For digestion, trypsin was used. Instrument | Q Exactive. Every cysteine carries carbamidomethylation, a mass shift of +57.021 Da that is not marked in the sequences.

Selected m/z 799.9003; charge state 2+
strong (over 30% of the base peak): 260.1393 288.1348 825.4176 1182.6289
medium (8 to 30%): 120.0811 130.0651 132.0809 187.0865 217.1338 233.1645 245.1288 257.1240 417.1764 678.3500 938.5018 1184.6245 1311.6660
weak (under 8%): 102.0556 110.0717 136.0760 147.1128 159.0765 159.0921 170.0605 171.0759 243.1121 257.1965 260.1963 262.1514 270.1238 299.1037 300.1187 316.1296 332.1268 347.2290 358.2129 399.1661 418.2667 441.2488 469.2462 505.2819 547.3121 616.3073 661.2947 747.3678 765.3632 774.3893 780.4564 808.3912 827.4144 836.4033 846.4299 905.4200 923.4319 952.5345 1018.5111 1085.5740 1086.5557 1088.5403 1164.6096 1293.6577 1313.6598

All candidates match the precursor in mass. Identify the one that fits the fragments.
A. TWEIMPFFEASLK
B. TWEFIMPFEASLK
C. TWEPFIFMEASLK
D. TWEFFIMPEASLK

Answer: C
Matched fragment ions of the b and y series: 12 for A, 10 for B, 15 for C and 9 for D.

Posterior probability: 99%
Fragment matches: 102.0556 is immonium E | 120.0811 is immonium F | 147.1128 is y(1) | 159.0765 is AS internal | 159.0921 is immonium W | 217.1338 is PF-28 internal | 245.1288 is PF internal | 260.1393 is a(2) | 260.1963 is y(2) | 270.1238 is b(2)-18 | 288.1348 is b(2) | 316.1296 is WE internal | 332.1268 is MEA internal | 347.2290 is y(3) | 358.2129 is PFI internal | 399.1661 is b(3)-18 | 417.1764 is b(3) | 418.2667 is y(4) | 505.2819 is PFIF internal | 547.3121 is y(5) | 661.2947 is b(5) | 678.3500 is y(6) | 765.3632 is PFIFME internal | 774.3893 is b(6) | 808.3912 is y(7)-17 | 825.4176 is y(7) | 938.5018 is y(8) | 1085.5740 is y(9) | 1164.6096 is y(10)-18 | 1182.6289 is y(10) | 1293.6577 is y(11)-18 | 1311.6660 is y(11)